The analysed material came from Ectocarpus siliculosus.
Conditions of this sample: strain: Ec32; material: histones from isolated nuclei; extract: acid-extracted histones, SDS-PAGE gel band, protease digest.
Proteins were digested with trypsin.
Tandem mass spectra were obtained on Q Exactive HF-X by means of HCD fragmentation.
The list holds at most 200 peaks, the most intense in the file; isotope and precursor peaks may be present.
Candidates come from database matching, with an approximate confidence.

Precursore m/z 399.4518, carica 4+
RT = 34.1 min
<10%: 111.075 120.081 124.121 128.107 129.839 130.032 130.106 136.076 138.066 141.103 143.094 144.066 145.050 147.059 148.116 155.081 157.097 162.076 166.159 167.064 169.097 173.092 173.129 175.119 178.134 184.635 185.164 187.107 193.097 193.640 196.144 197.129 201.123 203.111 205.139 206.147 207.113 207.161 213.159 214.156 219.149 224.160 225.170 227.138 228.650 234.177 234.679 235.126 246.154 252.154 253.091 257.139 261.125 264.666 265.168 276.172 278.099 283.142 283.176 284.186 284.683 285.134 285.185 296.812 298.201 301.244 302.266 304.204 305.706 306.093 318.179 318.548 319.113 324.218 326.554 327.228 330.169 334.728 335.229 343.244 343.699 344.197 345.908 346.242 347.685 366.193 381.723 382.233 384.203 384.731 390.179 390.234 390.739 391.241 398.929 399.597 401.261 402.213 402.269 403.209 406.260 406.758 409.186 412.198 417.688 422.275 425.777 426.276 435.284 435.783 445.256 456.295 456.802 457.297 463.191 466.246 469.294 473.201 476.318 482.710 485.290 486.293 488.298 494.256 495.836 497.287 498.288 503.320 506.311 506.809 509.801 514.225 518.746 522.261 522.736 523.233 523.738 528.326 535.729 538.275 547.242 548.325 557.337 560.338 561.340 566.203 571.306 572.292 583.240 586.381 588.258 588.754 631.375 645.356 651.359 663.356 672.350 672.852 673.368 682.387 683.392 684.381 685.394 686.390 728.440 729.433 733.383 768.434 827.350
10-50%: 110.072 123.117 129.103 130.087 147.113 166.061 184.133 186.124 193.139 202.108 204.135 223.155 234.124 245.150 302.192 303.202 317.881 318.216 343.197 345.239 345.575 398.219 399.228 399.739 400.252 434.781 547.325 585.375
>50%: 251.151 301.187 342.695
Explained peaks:
Imm-H 110.072
Imm-H 13C 111.075
y1-H2O 129.103
y1-NH3 130.087
y1 147.113
y1 13C 148.116
y2-H2O 186.124
y2-NH3 187.107
y2 204.135
y2 13C 205.139
a2 278.099
y3 303.202
y3 13C 304.204
b2 306.093
y4 402.269
b8^2 482.710
y5 503.320
y6 560.338
y6 13C 561.340
b11-H2O^2 588.258
b11-H2O^2 13C 588.754
y7 631.375
y13^2 645.356
y8 768.434
b7 827.350
Proposed peptide: MC[+71.0371]GVDHIHAGTVVGK
Certainty: 0.75